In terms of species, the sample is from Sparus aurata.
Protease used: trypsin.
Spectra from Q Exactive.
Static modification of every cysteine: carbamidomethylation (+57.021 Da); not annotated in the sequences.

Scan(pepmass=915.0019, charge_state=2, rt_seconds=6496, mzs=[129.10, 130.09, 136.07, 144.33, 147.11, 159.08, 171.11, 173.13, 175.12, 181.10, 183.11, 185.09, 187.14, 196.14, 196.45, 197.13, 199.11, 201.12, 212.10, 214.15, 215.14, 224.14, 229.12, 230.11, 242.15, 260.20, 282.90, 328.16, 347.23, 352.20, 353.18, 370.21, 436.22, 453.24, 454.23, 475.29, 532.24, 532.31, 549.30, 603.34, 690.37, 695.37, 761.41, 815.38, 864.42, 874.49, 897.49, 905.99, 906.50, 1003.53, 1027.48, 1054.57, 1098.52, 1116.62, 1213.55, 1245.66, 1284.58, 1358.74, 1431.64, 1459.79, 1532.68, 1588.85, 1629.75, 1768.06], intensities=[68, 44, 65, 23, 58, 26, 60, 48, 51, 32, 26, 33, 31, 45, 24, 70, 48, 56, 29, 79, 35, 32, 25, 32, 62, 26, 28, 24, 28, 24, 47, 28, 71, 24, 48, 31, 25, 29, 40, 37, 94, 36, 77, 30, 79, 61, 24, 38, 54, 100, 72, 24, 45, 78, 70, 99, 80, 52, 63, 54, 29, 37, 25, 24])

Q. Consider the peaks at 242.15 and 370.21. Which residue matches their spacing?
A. Peak-to-peak difference 128.06; matches glutamine (Q), residue mass 128.06.

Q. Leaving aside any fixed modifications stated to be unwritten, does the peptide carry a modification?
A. Negative.

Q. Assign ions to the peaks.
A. y_9 (1003.53), y_11 (1245.66), y_6 (690.37), a_2 (214.15), y_10 (1116.62), y_7 (761.41), int(TL-18) (197.13), y_1-18 (129.10), b_2 (242.15), y_8 (874.49), y_1 (147.11), precursor-18^2+ isotope (906.50), y_13 (1459.79), y_12 (1358.74), b_4-17 (454.23), b_3-17 (353.18), y_1-17 (130.09), precursor-18^2+ (905.99), y_5 (603.34), b_6-18 (695.37), int(TL) (215.14), b_2-18 (224.14), int(QT) (230.11), int(TL-28) (187.14), y_4 (475.29), int(QT-18) (212.10), y_3 (347.23), b_3 (370.21), y_2 (260.20), int(AS) (159.08), b_3-18 (352.20), b_4-18 (453.24)

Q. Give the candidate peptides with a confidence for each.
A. QIQTLEIELASQQSLK
Chance of being right: 99%
Probably co-isolated: ISPTFADAYSNMGNTLK, 2+, precursor 915.44. Ions: b_2 (201.12), y_5 (532.31), y_8 (864.42), y_9 (1027.48), y_10 (1098.52), y_11 (1213.55), y_12 (1284.58), y_13 (1431.64), y_15 (1629.75)